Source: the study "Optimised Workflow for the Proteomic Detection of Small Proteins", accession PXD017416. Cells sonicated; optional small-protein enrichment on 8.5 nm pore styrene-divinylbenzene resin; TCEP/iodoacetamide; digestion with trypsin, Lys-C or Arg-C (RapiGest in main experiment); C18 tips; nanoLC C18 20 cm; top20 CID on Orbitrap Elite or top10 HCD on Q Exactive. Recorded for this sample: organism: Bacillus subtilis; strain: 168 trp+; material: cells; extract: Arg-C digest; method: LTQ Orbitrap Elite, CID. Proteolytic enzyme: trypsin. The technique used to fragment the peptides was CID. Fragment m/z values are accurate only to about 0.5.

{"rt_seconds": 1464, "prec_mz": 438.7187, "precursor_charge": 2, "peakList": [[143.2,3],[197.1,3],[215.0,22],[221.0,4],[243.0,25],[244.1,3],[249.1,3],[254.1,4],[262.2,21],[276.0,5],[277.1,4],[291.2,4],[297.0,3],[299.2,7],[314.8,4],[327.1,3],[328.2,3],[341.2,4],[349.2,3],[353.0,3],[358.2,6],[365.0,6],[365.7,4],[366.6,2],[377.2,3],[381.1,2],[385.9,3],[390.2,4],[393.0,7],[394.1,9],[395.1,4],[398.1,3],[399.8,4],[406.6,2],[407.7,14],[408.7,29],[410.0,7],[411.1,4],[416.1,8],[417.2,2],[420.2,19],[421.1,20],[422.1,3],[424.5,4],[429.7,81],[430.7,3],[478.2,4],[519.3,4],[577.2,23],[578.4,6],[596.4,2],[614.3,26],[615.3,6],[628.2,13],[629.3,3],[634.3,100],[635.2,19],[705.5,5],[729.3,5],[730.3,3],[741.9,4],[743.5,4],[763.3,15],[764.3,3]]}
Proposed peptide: LEDEVSGK
How sure: 99%
Other possibilities: none in contention
Modifications: none; Formula: C36H61N9O16; Calculated monoisotopic mass: 875.4236 Da; Matched intensity: 45%; Bond coverage: 5 of 7; Neutral mass: 875.423 Da; Specificity: one end was not made by the enzyme; Order not shown by the fragments: S6-K8
Identified fragments: 215.0 a2, 243.0 b2, 291.2 y3, 358.2 b3, 390.2 y4, 429.7 p-H2O(2+), 519.3 y5, 634.3 y6, 635.2 y6 13C, 763.3 y7, 764.3 y7 13C